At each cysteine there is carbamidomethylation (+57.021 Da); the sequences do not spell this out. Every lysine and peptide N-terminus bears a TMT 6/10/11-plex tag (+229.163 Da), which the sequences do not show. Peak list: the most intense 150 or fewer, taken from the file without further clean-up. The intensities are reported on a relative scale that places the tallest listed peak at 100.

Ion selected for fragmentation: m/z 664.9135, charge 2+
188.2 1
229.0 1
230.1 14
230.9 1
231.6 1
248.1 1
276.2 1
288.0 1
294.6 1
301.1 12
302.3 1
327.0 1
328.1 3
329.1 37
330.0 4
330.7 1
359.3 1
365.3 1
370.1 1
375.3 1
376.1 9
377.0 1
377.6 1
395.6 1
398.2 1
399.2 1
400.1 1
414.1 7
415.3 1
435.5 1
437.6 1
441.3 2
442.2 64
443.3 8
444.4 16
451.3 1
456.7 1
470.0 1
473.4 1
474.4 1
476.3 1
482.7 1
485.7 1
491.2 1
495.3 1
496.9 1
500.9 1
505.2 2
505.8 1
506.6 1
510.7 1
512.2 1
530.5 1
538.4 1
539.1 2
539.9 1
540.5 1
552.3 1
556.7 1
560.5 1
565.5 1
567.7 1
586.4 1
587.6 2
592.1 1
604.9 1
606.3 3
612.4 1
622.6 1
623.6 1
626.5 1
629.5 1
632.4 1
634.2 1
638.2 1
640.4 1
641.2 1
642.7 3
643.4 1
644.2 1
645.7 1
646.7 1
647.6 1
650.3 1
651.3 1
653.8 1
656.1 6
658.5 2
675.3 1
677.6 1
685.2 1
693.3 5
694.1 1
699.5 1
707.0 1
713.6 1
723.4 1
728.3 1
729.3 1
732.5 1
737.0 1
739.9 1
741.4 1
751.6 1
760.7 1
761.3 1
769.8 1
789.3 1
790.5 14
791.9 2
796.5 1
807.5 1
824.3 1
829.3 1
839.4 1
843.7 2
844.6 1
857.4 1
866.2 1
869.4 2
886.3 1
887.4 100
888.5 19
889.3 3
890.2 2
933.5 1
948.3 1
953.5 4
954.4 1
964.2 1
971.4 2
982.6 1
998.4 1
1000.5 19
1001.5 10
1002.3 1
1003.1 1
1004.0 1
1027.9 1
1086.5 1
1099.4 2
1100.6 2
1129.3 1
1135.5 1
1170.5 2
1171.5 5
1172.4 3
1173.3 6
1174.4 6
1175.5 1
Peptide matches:
1. VLPPSTEK - confident
Formula: C55[13C]8H107N11[15N]2O17 | Monoisotopic mass: 1327.8117 Da | Precursor mass error: +0.6 ppm | Bond coverage: 6 of 7 | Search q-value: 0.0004 | Residues whose order the peaks leave open: T6-E7
Peak identities: [(376.1, "y1"), (606.3, "y3"), (693.3, "y4"), (790.5, "y5"), (887.4, "y6"), (444.4, "y6++"), (1000.5, "y7"), (329.1, "b1"), (442.2, "b2"), (953.5, "b7"), (869.4, "y6-H2O"), (301.1, "a1"), (414.1, "a2"), (656.1, "p-H2O++"), (377.0, "y1 13C"), (443.3, "b2 13C"), (694.1, "y4 13C"), (888.5, "y6 13C"), (954.4, "b7 13C"), (1001.5, "y7 13C")]

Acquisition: The study's record names Homo sapiens and Mus musculus. The digest was prepared with trypsin. Fragmentation was done with CID. MS2 resolution: low (0.5 m/z tolerance).